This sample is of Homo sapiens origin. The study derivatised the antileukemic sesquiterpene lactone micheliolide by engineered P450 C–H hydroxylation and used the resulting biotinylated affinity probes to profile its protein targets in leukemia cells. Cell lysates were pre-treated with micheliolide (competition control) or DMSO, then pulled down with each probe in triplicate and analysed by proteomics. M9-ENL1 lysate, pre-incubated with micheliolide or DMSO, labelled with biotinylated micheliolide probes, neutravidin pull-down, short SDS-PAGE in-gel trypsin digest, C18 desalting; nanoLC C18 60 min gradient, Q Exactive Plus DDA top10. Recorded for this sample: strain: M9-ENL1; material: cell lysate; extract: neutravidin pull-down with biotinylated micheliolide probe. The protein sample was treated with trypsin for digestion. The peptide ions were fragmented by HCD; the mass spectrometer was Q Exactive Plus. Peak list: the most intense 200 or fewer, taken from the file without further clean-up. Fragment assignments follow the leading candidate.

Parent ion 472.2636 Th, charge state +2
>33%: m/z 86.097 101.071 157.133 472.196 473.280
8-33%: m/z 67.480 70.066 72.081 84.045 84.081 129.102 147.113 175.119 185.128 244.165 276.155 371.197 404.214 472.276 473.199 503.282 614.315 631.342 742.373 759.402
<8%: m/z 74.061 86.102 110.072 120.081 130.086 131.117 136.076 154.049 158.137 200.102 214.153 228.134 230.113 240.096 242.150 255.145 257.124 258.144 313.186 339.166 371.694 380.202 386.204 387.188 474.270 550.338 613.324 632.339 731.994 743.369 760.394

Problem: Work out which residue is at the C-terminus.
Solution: Lysine (K)

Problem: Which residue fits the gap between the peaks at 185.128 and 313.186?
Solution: The separation is 128.058, consistent with glutamine (Q) at residue mass 128.059.

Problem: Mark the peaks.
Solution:
* 157.133 = a2
* 86.097 = Imm-L/I
* 101.071 = Imm-Q
* 129.102 = y1-H2O
* 185.128 = b2
* 742.373 = y6-NH3
* 759.402 = y6
* 371.197 = y6-H2O²⁺
* 147.113 = y1
* 84.081 = Imm-K-NH3
* 503.282 = y4
* 84.045 = Imm-E-H2O
* 72.081 = Imm-V
* 631.342 = y5
* 276.155 = y2
* 614.315 = y5-NH3
* 404.214 = y3
* 258.144 = y2-H2O
* 158.137 = a2 M+1
* 130.086 = y1-NH3
* 632.339 = y5 M+1
* 387.188 = y3-NH3
* 613.324 = y5-H2O
* 386.204 = y3-H2O
* 242.150 = internal-LQ
* 257.124 = internal-QQ
* 228.134 = internal-QV
* 313.186 = b3
* 214.153 = internal-LQ-CO
* 380.202 = y6²⁺

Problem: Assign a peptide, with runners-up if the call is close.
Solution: ALQQVQEK - high, 99%

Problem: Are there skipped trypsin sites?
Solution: Count: 0.

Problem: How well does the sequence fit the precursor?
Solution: With a calculated m/z of 472.2640, the error comes to -0.8 ppm.

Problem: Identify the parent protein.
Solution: Nuclear mitotic apparatus protein 1 (NUMA1, Q14980), residues 884 to 891.